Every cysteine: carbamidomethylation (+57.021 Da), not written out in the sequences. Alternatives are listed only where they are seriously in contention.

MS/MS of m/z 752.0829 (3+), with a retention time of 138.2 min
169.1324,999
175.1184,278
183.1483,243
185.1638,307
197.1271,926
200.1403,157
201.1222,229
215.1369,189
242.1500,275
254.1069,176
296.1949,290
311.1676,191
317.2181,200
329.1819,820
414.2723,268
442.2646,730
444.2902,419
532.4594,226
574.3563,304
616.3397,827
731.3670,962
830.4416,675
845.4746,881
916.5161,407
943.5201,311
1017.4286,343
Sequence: LTNIIIQQLDDAAGDVSGLAVK (0.90)
Calculated mass: 2253.2216 Da
Error: +2.3 ppm
Matched intensity: 45%
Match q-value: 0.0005
From protein: Cullin-associated NEDD8-dissociated protein 1 (LOC100806720, K7L432)
Residues: 47-68
Protein's organism: Glycine max
Observed mass: 2253.227 Da
Order not fixed by the main ion series: L1-T2, I5-A12, G14-V16, S17-L19, A20-K22
Identified fragments:
197.1271  b2-H2O
845.4746  y9
329.1819  b3
442.2646  b4
916.5161  y10
574.3563  y6
242.1500  GLA internal
414.2723  a4
317.2181  y3
311.1676  b3-H2O
215.1369  b2
Apparently also in the isolation window: M(+15.99)PTFFETFPVVLVDGDGIVR (3+), giving y1 175.1184, y4 444.2902, y6 616.3397, y7 731.3670, y8 830.4416, y9 943.5201

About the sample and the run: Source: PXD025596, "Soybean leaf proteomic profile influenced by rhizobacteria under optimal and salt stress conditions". Sampled organism(s): Glycine max. Sample details: material: leaf; setting: growth chamber, vermiculite; time: 28 days after planting. Digest: trypsin. Instrument of acquisition: Q Exactive HF.